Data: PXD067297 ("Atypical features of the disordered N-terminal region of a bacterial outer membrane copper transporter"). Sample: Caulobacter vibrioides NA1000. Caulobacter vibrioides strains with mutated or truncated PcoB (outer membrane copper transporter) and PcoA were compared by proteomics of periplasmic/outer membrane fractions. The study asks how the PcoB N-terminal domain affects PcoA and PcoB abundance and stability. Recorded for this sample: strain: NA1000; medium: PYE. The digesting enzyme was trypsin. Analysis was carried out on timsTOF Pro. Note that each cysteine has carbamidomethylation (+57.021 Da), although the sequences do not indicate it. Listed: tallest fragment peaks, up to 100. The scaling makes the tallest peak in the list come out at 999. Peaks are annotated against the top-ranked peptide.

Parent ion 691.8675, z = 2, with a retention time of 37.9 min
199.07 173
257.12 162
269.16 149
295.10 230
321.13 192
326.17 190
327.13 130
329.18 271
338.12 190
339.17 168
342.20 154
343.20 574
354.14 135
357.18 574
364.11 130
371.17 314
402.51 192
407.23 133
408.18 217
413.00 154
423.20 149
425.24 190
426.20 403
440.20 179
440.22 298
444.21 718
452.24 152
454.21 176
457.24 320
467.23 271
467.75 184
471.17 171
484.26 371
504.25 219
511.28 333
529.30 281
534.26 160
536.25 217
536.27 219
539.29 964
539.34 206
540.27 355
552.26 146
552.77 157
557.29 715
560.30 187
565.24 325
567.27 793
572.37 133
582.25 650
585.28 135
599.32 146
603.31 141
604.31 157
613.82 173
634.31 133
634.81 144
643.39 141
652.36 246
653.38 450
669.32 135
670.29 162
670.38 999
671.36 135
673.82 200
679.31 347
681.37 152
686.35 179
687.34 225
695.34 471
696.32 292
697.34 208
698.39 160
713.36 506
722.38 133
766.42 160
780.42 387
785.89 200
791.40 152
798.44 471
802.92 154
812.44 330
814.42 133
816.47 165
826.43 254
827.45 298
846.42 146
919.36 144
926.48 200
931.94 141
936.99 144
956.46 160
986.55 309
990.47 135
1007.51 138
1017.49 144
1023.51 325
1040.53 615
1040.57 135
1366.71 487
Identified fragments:
mz,ion
343.20,y3
457.24,y4
713.36,y6
826.43,y7
357.18,b3
444.21,b4
557.29,b5
670.38,b6
798.44,b7
926.48,b8
1040.53,b9
326.17,y3-NH3
440.22,y4-NH3
696.32,y6-NH3
339.17,b3-H2O
426.20,b4-H2O
539.29,b5-H2O
540.27,b5-NH3
652.36,b6-H2O
780.42,b7-H2O
1023.51,b9-NH3
329.18,a3
371.17,int. QQN
Candidates:
1. EVQSLIQQNPNL | almost certain
Theoretical neutral mass: 1381.7201 Da | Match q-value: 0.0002 | Termini: one end was not made by the enzyme | Stretches of unproven order: E1-Q3, P10-L12